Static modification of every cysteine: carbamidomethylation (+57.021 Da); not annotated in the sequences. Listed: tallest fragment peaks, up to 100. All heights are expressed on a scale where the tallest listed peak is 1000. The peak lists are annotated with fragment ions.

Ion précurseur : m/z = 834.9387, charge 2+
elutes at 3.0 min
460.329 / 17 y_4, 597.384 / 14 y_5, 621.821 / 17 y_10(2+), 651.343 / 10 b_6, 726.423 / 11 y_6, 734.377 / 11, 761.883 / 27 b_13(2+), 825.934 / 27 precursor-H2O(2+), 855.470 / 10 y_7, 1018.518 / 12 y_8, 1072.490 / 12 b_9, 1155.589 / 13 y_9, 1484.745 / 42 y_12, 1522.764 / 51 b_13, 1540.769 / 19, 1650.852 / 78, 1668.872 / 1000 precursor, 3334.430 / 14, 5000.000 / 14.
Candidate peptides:
#1 ALLESHYEEHKGKK (confidence 65%)
#2 AILESHYEEHKGKK (confidence 35%)
Precursor neutral mass: 1667.863 Da

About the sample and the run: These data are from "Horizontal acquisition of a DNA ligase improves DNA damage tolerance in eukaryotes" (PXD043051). The sample was obtained from Adineta vaga. Recorded for this sample: material: whole animal soluble protein extract. The peptides come from proteins digested with trypsin. Measured on timsTOF Pro.